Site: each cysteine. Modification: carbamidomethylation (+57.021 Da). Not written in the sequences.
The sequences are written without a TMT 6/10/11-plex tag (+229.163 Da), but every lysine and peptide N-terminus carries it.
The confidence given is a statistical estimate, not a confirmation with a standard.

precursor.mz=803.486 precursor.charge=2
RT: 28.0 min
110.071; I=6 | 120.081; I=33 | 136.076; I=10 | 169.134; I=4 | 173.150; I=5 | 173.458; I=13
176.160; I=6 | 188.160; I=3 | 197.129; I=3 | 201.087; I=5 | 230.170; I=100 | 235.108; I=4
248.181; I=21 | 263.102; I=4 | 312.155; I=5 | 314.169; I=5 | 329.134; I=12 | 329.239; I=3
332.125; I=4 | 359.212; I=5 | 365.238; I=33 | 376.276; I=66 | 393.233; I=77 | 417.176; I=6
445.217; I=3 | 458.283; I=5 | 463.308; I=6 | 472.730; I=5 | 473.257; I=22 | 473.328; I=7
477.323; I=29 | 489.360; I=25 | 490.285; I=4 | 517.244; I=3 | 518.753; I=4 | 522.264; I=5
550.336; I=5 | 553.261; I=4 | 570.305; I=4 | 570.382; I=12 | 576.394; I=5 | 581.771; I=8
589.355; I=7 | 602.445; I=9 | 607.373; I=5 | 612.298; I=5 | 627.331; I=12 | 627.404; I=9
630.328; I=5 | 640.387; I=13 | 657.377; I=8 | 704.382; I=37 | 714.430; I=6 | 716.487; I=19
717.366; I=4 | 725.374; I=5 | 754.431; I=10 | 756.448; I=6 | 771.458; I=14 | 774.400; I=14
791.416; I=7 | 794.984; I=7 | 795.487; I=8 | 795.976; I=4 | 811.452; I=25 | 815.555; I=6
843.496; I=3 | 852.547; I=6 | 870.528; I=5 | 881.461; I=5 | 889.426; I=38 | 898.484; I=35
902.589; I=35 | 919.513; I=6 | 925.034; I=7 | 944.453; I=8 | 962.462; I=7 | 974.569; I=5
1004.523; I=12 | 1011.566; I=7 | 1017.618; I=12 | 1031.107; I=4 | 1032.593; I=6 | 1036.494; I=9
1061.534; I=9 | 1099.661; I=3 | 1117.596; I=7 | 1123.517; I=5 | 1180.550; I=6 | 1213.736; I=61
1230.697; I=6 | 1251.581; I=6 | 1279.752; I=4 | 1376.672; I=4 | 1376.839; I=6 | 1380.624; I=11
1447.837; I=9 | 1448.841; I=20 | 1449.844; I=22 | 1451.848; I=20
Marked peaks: 376.276 = y1 +K | 489.360 = y2 +L | 602.445 = y3 +I | 716.487 = y4 +N | 815.555 = y5 +V | 902.589 = y6 +S | 1017.618 = y7 +N[+0.9840] | 1213.736 = y9 +PV | 607.373 = y9^2+ | 393.233 = b1 +Y | 490.285 = b2 +P | 589.355 = b3 +V | 704.382 = b4 +N[+0.9840] | 791.416 = b5 +S | 1004.523 = b7 +VN | 1230.697 = b9 +IL | 1099.661 = y8-NH3 | 550.336 = y8-NH3^2+ | 365.238 = a1 | 312.155 = internal-PVN[+0.9840] | 612.298 = internal-PVN[+0.9840]SVN | 136.076 = Imm-Y | 230.170 = whole tag
Assignment: YPVN[+0.9840]SVNILK
How sure: 99%
Formula: C69[13C]8H126N14[15N]2O20; Calculated monoisotopic mass: 1604.9543 Da; Intensity explained: 44%; Protein: T-complex protein 1 subunit alpha (TCP1, P17987); Position in protein: 190-199; Taxon: Homo sapiens; Observed mass: 1604.957 Da

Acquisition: Sample from Homo sapiens. Experimental condition: material: sperm from semen; clinical group: normal. Protease used: trypsin. Note that the data were acquired on Orbitrap Fusion with HCD fragmentation.